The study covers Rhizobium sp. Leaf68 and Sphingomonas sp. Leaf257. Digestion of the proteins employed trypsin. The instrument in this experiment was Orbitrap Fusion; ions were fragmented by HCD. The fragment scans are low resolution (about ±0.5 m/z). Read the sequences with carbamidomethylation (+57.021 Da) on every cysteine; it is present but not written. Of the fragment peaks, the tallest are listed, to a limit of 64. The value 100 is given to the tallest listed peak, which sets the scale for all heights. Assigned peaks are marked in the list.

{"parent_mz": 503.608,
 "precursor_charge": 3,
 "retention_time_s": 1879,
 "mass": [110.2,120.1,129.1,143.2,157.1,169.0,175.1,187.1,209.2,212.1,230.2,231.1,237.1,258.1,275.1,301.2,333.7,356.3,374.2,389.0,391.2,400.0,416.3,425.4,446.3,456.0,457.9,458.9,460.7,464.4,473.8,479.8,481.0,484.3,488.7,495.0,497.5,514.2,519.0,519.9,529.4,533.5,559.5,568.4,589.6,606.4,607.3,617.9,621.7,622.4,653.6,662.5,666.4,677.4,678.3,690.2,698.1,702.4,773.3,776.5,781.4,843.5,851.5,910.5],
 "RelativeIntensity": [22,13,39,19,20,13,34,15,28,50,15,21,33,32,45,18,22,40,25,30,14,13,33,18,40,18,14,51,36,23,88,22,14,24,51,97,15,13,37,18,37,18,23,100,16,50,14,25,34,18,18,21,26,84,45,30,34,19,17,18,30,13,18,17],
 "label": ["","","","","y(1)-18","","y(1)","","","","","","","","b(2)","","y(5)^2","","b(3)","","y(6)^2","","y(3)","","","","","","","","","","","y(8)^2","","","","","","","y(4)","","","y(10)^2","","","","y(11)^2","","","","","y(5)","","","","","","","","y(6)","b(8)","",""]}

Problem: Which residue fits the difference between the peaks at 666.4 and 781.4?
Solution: Measured gap 115.0 versus residue mass 115.0: a match to aspartate (D).

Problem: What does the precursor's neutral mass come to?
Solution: 1507.802 Da = 3 × (m/z − 1.00728).

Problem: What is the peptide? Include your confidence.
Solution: {"HHVPASVDHLIQR": 0.99}

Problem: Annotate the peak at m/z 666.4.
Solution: The m/z 666.4 peak is y(5), meaning the last 5 residues (HLIQR), charge 1+.